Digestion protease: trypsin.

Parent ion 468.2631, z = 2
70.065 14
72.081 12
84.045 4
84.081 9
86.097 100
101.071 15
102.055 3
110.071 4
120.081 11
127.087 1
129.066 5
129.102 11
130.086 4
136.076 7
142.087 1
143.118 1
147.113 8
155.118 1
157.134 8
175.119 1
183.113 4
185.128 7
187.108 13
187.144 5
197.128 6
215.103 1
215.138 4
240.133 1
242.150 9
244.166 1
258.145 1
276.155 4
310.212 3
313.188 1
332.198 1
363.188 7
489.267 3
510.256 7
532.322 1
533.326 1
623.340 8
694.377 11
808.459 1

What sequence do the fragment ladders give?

Precursor neutral mass is 934.512 Da (m/z 468.2631, charge state 2+).

y fragments, read from the C-terminus, starting with one water and one proton (19.018):
y1 147.113: +128.095 = K
y2 276.155: +129.042 = E
y3 363.188: +87.033 = S
y4 510.256: +147.068 = F
y5 623.340: +113.084 = L/I
y6 694.377: +71.037 = A
MH+ - last y ion: 241.14 = a gap that fits L/I + Q (order open)

With a proton (1.007) as the starting point, the b ladder from the N-terminus reads:
b? 129.066: +128.059 = a gap that fits Q, or A + G (order open)
b? 242.150: +113.084 = L/I
b? 313.188: +71.038 = A

From these steps alone: (128.059 Da)LALFSEK. Each L may be isoleucine.

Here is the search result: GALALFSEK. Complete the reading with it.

128.059 = GA (calculated 128.059)
Peptide mass: 934.512 Da (calculated).

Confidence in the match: 0.99
Fragment ions: immonium E-H2O (84.045); immonium K-NH3 (84.081); immonium L/I (86.097); a2 (101.071); immonium E (102.055); immonium F (120.081); b2 (129.066); y1-H2O (129.102); y1-NH3 (130.086); y1 (147.113); internal AL-CO (157.134); internal AL (185.128); b3 (242.150); y2-H2O (258.145); y2 (276.155); b4 (313.188); internal ALF (332.198); y3 (363.188); y4 (510.256); y5 (623.340); y6 (694.377)